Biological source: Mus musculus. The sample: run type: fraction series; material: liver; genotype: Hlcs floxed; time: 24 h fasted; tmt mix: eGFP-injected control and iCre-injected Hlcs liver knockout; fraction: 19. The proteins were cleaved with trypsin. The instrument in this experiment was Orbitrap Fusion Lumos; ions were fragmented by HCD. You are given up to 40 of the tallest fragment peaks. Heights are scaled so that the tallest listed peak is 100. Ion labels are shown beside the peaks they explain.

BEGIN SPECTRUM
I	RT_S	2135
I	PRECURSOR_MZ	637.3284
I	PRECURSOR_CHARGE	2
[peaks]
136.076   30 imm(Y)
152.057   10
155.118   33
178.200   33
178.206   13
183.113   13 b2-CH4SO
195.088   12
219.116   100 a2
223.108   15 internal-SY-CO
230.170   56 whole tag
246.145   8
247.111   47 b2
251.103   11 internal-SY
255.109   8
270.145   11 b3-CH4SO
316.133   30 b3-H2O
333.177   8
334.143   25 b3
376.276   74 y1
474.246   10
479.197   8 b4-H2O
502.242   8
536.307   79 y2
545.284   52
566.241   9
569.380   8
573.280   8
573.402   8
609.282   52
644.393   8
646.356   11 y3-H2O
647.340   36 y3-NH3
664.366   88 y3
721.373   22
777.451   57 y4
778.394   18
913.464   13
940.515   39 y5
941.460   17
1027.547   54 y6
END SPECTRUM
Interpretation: M[+15.9949]VSYIQC[+57.0215]K[+229.1629], very strong
PTMs: oxidation on M1, carbamidomethylation on C7 and a TMT 6/10/11-plex tag on K8
Monoisotopic mass: 1272.6409 Da
Explained intensity: 69%
Cleavages seen: 6 of 7
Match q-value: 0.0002
Protein match: Ubiquitin carboxyl-terminal hydrolase 7 (Usp7, Q6A4J8)
Residues: 329-336
Species: Mus musculus